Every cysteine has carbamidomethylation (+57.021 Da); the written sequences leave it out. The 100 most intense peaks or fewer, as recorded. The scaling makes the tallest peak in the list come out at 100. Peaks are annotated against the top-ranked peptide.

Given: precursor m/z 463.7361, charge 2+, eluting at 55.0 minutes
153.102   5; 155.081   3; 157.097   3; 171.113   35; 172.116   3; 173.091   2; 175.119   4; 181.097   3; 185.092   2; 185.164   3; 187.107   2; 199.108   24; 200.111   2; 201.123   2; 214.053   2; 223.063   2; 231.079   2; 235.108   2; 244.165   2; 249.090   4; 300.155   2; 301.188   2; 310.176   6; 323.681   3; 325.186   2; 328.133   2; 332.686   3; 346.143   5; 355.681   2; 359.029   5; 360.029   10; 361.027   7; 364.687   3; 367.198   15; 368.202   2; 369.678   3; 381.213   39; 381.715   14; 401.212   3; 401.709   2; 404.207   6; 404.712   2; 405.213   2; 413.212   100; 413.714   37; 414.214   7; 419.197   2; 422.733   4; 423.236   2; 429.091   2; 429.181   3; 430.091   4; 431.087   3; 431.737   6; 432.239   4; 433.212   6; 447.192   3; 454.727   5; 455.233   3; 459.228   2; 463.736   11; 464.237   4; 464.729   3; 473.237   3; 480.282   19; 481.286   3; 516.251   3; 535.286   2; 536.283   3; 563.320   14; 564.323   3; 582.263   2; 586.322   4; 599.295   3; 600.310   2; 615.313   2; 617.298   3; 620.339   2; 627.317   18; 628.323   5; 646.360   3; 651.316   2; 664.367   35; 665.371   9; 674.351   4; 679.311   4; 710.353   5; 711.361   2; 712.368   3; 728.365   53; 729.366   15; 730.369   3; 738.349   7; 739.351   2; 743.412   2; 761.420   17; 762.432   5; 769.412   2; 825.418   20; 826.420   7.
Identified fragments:
- y2 +YK, 310.176
- y3 +G, 367.198
- y4 +L, 480.282
- y5 +M(ox), 627.317
- y6 +T, 728.365
- y6++, 364.687
- y7 +P, 825.418
- y7++, 413.212
- b2 +TP, 199.108
- b3 +T, 300.155
- b4 +M(ox), 447.192
- b6 +LG, 617.298
- y5-CH4SO, 563.320
- y6-CH4SO, 664.367
- y6-H2O, 710.353
- y6-CH4SO++, 332.686
- y6-H2O++, 355.681
- y7-CH4SO, 761.420
- y7-CH4SO++, 381.213
- y7-H2O++, 404.207
- b2-H2O, 181.097
- b4-H2O, 429.181
- a2, 171.113
- a4, 419.197
- precursor-CH4SO++, 431.737
- precursor-H2O++, 454.727
- precursor++, 463.736
- int(TM(ox)-H2O), 231.079
- int(TM(ox)), 249.090
- int(PTM(ox)-H2O), 328.133
- int(PTM(ox)), 346.143
- int(PTM(ox)L), 459.228
- int(PTM(ox)LG), 516.251
- int(PTM(ox)LGY), 679.311
- a2 isotope, 172.116
- b2 isotope, 200.111
- y3 isotope, 368.202
- y7-CH4SO++ isotope, 381.715
- y7-H2O++ isotope, 404.712
- y7-H2O++ 2nd isotope, 405.213
- y7++ isotope, 413.714
- y7++ 2nd isotope, 414.214
- precursor-CH4SO++ isotope, 432.239
- precursor-H2O++ isotope, 455.233
- precursor++ isotope, 464.237
- y4 isotope, 481.286
- y5-CH4SO isotope, 564.323
- y5 isotope, 628.323
- y6-CH4SO isotope, 665.371
- y6-H2O isotope, 711.361
- y6 isotope, 729.366
- y6 2nd isotope, 730.369
- y7 isotope, 826.420
Best match: TPTM(ox)LGYK
ID confidence: very high
Modifications: oxidation on M4
Chemical formula: C41H67N9O13S
Precursor mass error: -0.3 ppm
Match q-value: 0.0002
Organism: Aquifex aeolicus
Neutral mass: 925.458 Da
Peptide ends: one end was not made by the enzyme
Order not shown by the fragments: Y7-K8

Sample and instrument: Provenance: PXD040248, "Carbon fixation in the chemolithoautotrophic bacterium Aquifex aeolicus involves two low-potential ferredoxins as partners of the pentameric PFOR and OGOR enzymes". Species of origin: Aquifex aeolicus. Proteolysis: trypsin. The mass spectrometer used was Q Exactive, with HCD as the fragmentation method.